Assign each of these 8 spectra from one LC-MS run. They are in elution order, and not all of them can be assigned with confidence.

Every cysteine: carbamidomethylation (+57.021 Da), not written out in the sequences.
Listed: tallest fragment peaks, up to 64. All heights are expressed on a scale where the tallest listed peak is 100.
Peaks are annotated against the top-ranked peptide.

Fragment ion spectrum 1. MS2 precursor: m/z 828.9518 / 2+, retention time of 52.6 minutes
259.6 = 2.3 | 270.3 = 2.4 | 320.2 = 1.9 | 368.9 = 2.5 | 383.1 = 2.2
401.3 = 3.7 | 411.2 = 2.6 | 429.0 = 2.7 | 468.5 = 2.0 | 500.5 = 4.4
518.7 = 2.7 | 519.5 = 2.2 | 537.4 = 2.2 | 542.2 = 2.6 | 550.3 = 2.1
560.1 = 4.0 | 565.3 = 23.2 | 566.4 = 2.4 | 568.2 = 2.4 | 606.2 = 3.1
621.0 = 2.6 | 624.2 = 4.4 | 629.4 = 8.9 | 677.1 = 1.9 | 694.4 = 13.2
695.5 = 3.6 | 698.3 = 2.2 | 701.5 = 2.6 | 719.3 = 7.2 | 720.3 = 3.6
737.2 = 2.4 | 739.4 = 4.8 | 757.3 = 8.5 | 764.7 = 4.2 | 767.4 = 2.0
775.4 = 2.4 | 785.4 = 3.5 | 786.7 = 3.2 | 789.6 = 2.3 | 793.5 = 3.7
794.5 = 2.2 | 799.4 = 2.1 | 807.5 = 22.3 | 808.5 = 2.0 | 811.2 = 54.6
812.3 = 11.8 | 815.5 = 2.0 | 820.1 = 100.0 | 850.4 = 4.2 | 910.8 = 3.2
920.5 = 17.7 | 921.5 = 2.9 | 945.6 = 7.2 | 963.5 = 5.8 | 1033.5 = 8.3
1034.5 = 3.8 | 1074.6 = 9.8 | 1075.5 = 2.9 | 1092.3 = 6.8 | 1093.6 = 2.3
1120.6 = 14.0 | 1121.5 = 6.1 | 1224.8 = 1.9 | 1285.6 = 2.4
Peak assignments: 565.3: y5, 694.4: y6, 807.5: y7, 920.5: y8, 1033.5: y9, 1120.6: y10, 629.4: y11++, 624.2: b6, 737.2: b7, 850.4: b8, 963.5: b9, 383.1: b4-NH3, 606.2: b6-H2O, 719.3: b7-H2O, 945.6: b9-H2O, 1074.6: b10-H2O, 820.1: parent-H2O++, 566.4: y5 M+1, 695.5: y6 M+1, 808.5: y7 M+1, 921.5: y8 M+1, 1034.5: y9 M+1, 1121.5: y10 M+1
Best candidate: ENGVHSLIIEPVTSR[Label:13C(6)] (almost certain, 99%)
Monoisotopic mass: 1655.8938 Da
Precursor neutral mass: 1655.889 Da
Order not fixed by the main ion series: E1-V4, P11-R15

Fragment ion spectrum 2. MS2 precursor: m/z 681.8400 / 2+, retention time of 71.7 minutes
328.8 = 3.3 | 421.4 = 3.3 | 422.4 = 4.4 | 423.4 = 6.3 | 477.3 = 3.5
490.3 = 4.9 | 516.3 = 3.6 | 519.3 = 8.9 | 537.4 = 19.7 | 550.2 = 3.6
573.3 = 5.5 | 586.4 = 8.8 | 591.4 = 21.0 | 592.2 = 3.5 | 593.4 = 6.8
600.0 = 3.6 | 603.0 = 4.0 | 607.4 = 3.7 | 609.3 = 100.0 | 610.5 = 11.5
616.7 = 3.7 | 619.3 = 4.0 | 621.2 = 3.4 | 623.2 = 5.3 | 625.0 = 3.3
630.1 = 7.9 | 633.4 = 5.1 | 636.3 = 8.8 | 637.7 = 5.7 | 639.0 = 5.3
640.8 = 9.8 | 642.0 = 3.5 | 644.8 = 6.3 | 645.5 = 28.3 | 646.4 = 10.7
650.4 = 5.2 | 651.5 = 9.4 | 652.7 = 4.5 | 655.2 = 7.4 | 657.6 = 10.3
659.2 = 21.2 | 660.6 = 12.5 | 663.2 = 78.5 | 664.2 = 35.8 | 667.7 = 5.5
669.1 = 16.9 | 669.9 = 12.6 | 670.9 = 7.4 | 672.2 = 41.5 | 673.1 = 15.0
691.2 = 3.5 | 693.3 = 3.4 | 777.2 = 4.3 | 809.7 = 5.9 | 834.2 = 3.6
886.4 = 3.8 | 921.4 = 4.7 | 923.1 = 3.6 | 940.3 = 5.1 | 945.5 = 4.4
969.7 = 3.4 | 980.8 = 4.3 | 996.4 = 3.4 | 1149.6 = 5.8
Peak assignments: 423.4: y3, 586.4: y4, 921.4: y7, 1149.6: y9
Best candidate: NVDLSTFYQNR[Label:13C(6)] (about even, 60%)
Precursor neutral mass: 1361.665 Da

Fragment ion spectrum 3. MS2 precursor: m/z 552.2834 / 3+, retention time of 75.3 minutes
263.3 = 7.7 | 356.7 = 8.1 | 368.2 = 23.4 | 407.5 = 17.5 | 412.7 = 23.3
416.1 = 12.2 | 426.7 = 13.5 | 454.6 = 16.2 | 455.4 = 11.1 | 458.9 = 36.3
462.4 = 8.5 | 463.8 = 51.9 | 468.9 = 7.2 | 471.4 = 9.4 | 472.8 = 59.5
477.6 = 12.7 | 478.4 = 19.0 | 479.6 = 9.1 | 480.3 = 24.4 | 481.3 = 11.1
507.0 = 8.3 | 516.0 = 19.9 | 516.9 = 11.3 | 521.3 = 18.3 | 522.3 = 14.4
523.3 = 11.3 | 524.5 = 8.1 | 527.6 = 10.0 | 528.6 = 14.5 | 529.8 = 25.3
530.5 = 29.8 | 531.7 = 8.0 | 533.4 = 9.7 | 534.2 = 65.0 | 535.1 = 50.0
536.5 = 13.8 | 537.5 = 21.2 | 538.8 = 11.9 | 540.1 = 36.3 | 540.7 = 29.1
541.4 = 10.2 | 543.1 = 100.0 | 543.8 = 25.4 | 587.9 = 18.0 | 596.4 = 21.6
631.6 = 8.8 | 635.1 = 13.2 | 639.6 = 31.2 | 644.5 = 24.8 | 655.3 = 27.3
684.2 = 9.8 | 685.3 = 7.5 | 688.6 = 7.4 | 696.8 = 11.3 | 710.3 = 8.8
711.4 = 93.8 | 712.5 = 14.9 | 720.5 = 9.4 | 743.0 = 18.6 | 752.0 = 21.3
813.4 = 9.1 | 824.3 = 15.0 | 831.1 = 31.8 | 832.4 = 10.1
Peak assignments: 368.2: y3, 596.4: y5, 711.4: y6, 824.3: y7, 412.7: y7++, 684.2: b7, 472.8: b9++, 530.5: b10++, 587.9: b11++, 644.5: b12++, 752.0: b14++, 263.3: y2-H2O, 463.8: b9-H2O++, 712.5: y6 M+1
Best candidate: STSHVATFLDDLSQK[Label:13C(6)] (almost certain, 99%)
Monoisotopic mass: 1653.8305 Da
Precursor neutral mass: 1653.828 Da
Order not fixed by the main ion series: S1-T7, S13-Q14

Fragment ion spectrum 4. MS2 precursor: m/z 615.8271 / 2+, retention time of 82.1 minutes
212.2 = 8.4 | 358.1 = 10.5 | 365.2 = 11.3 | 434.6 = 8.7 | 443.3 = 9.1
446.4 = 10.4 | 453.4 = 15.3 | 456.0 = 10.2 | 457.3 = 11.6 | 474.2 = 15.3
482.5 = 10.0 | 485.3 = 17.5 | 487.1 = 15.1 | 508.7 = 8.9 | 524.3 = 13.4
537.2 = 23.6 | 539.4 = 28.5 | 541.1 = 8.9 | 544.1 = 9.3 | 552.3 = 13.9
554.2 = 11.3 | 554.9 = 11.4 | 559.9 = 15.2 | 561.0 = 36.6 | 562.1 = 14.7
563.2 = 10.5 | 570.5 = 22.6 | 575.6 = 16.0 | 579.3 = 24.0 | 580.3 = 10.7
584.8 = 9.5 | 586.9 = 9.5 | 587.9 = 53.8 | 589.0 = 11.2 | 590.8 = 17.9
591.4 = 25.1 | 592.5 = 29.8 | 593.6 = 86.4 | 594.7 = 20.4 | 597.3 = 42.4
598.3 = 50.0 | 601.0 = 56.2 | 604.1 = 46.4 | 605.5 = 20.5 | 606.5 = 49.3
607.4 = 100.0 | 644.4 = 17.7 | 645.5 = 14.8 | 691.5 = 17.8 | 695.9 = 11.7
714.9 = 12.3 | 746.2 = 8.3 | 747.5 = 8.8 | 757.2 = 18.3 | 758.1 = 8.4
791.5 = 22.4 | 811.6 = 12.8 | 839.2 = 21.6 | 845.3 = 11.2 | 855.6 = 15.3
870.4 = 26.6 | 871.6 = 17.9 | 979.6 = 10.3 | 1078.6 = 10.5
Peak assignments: 644.4: y5, 870.4: y7, 474.2: b4, 1078.6: b9, 845.3: b7-NH3, 606.5: parent-H2O++
Best candidate: SCLLLQFTDK[Label:13C(6)] (about even, 55%)
Precursor neutral mass: 1229.640 Da

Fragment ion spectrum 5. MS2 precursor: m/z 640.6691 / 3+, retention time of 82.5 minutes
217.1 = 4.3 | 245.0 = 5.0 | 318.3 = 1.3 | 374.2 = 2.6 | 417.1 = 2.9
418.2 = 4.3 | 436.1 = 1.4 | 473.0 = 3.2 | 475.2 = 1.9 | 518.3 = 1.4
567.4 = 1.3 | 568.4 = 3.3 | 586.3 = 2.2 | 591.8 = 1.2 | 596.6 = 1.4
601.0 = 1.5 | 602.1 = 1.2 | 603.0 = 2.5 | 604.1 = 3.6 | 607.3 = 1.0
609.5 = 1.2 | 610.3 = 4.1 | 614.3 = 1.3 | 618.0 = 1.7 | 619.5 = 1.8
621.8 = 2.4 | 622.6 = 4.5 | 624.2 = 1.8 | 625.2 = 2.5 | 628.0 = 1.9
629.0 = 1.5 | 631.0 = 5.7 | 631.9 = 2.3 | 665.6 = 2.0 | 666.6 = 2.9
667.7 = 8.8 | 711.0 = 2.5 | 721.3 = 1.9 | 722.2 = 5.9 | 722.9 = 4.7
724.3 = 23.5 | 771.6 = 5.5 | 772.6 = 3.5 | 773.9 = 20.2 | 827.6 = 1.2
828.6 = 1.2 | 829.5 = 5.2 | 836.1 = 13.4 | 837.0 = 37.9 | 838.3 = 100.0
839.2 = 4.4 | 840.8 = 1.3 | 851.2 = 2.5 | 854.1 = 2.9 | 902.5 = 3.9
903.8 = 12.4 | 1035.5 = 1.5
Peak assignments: 610.3: y11++, 667.7: y12++, 724.3: y13++, 773.9: y14++, 838.3: y15++, 903.8: y16++, 245.0: b2, 374.2: b3, 473.0: b4, 586.3: b5, 217.1: a2
Best candidate: IMEVIDAITTTAQSHQR[Label:13C(6)] (almost certain, 99%)
Monoisotopic mass: 1918.9878 Da
Precursor neutral mass: 1918.985 Da
Order not fixed by the main ion series: A7-R17

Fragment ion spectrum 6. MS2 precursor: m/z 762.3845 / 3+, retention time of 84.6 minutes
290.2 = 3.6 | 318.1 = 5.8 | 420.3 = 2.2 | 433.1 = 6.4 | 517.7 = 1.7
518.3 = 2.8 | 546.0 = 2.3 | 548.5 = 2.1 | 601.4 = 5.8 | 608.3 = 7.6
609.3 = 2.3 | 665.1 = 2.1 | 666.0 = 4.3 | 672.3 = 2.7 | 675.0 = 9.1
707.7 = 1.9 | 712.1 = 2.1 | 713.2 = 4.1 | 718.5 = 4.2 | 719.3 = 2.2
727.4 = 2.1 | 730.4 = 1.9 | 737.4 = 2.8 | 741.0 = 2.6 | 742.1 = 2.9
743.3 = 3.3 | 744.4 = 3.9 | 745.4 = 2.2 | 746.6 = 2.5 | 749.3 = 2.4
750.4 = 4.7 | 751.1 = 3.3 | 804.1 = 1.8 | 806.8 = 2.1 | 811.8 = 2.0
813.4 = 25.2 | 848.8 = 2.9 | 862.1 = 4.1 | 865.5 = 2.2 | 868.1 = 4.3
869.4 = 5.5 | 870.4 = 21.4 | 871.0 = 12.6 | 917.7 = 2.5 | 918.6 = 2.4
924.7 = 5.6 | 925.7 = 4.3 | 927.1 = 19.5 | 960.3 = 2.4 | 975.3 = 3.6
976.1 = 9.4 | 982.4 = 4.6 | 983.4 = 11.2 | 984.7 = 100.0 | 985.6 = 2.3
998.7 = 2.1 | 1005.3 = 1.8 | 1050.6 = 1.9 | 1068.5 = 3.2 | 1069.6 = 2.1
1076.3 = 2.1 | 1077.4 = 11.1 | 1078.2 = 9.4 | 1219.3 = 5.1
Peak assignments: 420.3: y4, 672.3: y6, 813.4: y15++, 870.4: y16++, 927.1: y17++, 1077.4: y19++, 318.1: b2, 290.2: a2, 984.7: y9 or y18++
Best candidate: MWDLNSNQAIQIAQHDAPVK[Label:13C(6)] (almost certain, 99%)
Monoisotopic mass: 2284.1366 Da
Precursor neutral mass: 2284.132 Da
Order not fixed by the main ion series: S6-Q14, H15-D16, A17-K20

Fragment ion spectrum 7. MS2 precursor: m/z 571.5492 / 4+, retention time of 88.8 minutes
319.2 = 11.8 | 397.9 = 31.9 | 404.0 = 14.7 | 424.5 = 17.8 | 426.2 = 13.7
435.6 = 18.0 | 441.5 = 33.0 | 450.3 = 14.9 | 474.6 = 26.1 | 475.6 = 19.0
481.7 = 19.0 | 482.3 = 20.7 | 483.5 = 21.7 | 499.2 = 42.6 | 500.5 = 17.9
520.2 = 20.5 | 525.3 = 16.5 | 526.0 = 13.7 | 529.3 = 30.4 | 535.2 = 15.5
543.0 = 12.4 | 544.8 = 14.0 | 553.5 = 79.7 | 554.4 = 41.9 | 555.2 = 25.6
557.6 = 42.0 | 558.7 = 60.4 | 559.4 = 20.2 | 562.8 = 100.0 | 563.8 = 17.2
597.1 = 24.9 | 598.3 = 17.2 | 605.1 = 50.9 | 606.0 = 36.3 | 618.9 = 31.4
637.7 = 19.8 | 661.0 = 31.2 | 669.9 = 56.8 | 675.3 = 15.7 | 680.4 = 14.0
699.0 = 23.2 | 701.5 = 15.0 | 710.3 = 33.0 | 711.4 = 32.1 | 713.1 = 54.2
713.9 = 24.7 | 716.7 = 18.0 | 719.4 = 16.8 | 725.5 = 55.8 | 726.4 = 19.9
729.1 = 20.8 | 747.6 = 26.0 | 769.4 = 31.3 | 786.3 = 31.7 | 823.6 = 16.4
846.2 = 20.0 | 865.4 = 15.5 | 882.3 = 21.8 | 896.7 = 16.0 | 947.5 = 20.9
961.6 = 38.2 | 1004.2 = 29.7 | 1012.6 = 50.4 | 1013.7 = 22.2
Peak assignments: no ion series assigned
Best candidate: none found
Precursor neutral mass: 2282.168 Da

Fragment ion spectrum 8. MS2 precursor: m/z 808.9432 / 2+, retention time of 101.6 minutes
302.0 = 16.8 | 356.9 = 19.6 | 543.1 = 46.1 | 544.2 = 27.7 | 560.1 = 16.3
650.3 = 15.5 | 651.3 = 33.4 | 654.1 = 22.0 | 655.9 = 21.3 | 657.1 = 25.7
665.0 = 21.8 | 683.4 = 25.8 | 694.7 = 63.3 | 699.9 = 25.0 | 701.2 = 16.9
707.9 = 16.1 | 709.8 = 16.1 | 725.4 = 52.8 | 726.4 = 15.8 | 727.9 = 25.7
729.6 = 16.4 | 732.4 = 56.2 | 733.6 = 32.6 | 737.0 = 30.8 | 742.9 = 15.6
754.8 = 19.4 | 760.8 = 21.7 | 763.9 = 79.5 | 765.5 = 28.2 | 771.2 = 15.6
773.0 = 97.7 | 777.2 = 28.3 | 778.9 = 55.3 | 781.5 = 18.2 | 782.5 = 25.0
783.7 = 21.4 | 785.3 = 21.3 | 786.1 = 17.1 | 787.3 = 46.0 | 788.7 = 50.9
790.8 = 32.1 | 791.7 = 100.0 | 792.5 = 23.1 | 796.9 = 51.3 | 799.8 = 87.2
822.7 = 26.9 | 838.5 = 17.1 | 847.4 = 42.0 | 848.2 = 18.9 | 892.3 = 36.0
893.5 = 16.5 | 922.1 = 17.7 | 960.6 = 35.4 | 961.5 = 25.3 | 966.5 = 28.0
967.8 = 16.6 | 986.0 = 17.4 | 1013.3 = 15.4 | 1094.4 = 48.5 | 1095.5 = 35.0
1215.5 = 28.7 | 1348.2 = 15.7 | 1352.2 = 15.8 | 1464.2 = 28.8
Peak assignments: 725.4: y6, 838.5: y7, 966.5: y9, 1094.4: y11, 654.1: y13++, 651.3: b6, 892.3: b9, 650.3: y5-H2O, 799.8: parent-H2O++, 726.4: y6 M+1, 893.5: b9 M+1, 1095.5: y11 M+1
Best candidate: YFLVGAGAIGCELLK[Label:13C(6)] (about even, 55%)
Precursor neutral mass: 1615.872 Da

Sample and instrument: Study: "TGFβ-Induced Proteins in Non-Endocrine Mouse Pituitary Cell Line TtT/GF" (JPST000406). The sample originates from Mus musculus. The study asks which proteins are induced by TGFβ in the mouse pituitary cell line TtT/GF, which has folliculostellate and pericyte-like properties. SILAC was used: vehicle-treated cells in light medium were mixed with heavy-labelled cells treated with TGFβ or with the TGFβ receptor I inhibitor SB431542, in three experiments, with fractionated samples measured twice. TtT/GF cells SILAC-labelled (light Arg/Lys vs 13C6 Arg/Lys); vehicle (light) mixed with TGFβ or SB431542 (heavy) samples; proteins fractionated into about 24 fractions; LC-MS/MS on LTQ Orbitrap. Experimental condition: strain: TtT/GF; material: cultured cells; silac mix: vehicle (light) and TGFβ (heavy); fraction: fraction 8. Digestion enzyme: trypsin. Analysis was carried out on LTQ Orbitrap. MS2 resolution: low (0.5 m/z tolerance).